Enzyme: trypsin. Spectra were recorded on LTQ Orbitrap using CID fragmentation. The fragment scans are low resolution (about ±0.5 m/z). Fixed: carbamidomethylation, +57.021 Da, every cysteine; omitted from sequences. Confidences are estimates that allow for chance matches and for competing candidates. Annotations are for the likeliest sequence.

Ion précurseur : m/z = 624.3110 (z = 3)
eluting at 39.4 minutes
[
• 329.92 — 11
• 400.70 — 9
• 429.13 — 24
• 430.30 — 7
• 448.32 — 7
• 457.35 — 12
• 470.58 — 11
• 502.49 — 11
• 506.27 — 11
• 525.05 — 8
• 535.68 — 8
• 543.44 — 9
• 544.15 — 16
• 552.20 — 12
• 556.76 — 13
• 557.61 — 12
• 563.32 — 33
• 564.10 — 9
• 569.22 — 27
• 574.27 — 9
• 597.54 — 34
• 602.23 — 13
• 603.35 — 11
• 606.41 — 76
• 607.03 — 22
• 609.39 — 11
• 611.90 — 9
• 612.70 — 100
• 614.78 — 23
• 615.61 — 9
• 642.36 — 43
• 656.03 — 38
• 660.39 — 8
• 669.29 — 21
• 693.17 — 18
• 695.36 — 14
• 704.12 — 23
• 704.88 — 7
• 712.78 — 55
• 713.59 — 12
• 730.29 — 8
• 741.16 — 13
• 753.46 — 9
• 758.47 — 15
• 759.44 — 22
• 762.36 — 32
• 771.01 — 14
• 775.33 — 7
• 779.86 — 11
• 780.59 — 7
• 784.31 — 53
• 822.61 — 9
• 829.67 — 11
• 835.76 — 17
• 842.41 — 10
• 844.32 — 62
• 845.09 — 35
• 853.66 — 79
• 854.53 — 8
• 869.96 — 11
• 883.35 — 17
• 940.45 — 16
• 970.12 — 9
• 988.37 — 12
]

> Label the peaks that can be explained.
- 853.66: b16++
- 606.41: y11++
- 712.78: y13++
- 784.31: y6+
- 642.36: b6-H2O+
- 656.03: y12++
- 762.36: y14++
- 759.44: b7+
- 669.29: y5+
- 883.35: y7+
- 940.45: y8+
- 771.01: b15-H2O++
- 556.76: y10++
- 457.35: b9-H2O++
- 506.27: y9++
- 779.86: b15++
- 842.41: b8-H2O+
- 660.39: b6+

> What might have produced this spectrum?
EAFVNVVTAGVDKNNM(+15.99)F
Assignment confidence: 0.99